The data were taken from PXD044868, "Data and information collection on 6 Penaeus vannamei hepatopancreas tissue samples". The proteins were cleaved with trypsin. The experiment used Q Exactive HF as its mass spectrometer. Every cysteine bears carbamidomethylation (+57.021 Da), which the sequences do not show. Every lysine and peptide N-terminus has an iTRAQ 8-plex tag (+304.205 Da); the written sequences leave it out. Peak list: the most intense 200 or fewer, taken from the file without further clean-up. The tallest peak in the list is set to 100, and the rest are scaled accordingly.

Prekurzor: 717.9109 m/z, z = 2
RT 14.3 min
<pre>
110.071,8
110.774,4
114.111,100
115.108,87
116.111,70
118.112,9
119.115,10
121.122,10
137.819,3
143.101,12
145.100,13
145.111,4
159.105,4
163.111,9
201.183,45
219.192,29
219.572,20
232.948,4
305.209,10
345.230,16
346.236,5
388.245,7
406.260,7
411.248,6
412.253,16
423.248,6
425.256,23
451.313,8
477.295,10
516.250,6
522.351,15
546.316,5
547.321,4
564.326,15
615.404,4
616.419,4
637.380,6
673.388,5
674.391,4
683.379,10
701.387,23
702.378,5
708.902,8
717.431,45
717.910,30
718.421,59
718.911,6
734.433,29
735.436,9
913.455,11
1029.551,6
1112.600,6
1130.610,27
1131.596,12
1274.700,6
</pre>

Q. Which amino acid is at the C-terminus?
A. Lysine [K].

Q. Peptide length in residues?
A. 8 residues in total.

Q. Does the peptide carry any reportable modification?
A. No.

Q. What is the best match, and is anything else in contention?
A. TASHPDAK (0.99)

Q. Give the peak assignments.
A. 451.313 is y1; 522.351 is y2; 637.380 is y3; 734.433 is y4; 1029.551 is y7; 406.260 is b1; 477.295 is b2; 564.326 is b3; 701.387 is b4; 913.455 is b6; 546.316 is b3-H2O; 683.379 is b4-H2O; 673.388 is a4; 708.902 is prec-H2O²⁺; 717.910 is prec²⁺; 110.071 is immonium H; 305.209 is intact tag; 114.111 is reporter; 115.108 is reporter; 116.111 is reporter; 118.112 is reporter; 119.115 is reporter; 121.122 is reporter; 674.391 is a4 13C; 735.436 is y4 13C

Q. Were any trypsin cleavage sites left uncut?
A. It has none.

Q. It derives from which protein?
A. EF-hand domain-containing protein (C7M84_017785, A0A423SJ38), residues 87 to 94.